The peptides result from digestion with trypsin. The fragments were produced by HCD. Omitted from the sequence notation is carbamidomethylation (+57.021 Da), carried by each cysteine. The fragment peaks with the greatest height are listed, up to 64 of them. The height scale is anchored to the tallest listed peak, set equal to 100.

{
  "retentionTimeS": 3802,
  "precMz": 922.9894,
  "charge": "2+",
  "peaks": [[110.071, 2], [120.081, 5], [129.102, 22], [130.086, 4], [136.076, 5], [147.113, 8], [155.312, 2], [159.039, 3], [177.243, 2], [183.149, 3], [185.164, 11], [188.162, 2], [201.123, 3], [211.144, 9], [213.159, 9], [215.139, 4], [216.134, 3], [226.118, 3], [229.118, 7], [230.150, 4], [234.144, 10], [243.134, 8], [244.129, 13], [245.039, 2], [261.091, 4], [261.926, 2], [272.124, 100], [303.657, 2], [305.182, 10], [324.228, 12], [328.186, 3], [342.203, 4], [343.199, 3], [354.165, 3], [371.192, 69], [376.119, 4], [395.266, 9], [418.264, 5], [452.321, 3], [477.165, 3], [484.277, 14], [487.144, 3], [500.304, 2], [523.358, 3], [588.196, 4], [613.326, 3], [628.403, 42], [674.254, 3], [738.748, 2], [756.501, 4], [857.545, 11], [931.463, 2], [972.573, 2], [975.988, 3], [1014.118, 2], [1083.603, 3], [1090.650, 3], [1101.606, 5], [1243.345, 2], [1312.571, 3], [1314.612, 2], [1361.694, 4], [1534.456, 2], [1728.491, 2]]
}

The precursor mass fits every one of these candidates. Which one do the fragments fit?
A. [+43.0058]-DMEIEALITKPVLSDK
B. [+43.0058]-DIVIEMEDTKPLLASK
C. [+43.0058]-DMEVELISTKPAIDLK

The answer is B. Matched fragment ions of the b and y series: 2 for A, 15 for B and 3 for C.

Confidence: firm
Ions assigned: {"272.124": "b2", "371.192": "b3", "628.403": "y6", "129.102": "y1-H2O", "484.277": "b4", "244.129": "a2", "324.228": "PLL internal", "185.164": "IV-CO internal", "857.545": "y8", "305.182": "y3", "234.144": "y2", "213.159": "IV internal", "395.266": "PLLA internal", "211.144": "PL internal", "147.113": "y1", "243.134": "IE internal", "418.264": "y4", "1101.606": "y10", "261.091": "EM internal", "1361.694": "y12", "230.150": "TK internal", "756.501": "y7", "130.086": "y1-NH3", "342.203": "VIE internal", "376.119": "MED internal", "215.139": "IE-CO internal", "343.199": "a3", "477.165": "MEDT internal", "183.149": "PL-CO internal", "216.134": "y2-H2O", "452.321": "KPLL internal", "1083.603": "y10-H2O", "159.039": "b1", "1314.612": "b11", "972.573": "y9"}